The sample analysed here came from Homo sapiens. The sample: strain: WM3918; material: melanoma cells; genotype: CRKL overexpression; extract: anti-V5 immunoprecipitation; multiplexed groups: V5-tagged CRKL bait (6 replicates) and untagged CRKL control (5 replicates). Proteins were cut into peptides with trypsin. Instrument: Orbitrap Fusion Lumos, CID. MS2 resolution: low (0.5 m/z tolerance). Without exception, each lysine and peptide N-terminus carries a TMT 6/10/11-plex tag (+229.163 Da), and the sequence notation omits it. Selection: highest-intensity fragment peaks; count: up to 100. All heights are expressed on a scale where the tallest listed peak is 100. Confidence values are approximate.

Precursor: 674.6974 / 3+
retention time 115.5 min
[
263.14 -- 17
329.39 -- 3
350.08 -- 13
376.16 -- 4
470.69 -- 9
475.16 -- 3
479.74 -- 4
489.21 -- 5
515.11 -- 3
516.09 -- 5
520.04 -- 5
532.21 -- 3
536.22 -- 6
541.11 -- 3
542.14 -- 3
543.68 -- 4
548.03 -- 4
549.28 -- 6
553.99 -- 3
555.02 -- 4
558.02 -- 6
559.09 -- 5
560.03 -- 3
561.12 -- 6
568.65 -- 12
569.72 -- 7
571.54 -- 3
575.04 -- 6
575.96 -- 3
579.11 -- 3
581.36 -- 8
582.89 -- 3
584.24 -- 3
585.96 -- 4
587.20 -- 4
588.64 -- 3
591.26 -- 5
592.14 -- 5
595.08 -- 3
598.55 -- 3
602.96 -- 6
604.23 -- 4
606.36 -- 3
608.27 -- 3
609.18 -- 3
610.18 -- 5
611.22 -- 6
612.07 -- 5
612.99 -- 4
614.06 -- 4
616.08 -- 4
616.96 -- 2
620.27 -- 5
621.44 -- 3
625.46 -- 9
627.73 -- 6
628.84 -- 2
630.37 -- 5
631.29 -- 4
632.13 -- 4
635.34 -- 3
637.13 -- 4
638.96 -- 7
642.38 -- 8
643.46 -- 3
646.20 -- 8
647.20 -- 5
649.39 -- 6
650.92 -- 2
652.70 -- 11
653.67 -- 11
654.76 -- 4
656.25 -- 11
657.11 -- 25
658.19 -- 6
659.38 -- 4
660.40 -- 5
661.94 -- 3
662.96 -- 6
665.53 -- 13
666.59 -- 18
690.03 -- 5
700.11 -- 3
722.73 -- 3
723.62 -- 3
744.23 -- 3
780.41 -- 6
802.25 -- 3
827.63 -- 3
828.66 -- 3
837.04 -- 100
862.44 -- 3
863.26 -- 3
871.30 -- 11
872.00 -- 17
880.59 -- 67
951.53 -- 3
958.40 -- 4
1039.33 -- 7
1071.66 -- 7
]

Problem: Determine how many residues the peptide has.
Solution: Peptide length = 17 residues.

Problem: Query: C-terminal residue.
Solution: That is phenylalanine (F).

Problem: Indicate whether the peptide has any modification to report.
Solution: Yes. Reportable: oxidation on M11.

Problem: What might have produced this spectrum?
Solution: VGASEATLLNM[Oxidation]LNISPF (0.99)

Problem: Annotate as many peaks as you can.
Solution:
263.14	y2
350.08	y3
470.69	b8-H2O^2
666.59	b11^2 or y12-H2O^2
837.04	b14^2
871.30	b15-H2O^2
880.59	b15^2
951.53	y8
1071.66	b9

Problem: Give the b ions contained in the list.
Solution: b9, b14 and b15.